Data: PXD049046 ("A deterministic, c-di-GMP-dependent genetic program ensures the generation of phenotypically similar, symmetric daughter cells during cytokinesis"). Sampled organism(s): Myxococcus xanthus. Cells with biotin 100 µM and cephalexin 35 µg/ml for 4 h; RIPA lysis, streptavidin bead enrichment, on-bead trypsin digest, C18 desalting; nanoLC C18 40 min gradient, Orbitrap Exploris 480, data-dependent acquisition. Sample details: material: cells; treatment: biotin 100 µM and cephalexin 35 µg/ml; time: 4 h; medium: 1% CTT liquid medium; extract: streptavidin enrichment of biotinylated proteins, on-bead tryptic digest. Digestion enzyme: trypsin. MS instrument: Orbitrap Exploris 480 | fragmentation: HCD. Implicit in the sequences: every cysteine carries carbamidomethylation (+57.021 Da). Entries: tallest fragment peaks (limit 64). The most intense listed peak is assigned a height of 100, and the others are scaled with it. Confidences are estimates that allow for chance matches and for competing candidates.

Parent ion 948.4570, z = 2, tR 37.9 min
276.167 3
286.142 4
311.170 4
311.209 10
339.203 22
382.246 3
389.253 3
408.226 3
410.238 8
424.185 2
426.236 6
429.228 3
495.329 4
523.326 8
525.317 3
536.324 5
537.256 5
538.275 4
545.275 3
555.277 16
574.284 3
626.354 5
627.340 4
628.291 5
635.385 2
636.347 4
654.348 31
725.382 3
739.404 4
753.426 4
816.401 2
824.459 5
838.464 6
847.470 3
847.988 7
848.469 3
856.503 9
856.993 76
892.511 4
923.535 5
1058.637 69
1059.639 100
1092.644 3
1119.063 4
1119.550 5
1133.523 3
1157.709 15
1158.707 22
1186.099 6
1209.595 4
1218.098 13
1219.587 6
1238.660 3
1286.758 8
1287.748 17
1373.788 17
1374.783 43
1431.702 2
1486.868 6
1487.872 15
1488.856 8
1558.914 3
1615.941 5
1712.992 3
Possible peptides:
1. AHM(ox)ASAECVVAVEHIAGK	moderate, 65%
Fragment matches: 654.348 y6; 824.459 y8; 923.535 y9; 636.347 y6-H2O; 753.426 y7; 525.317 y5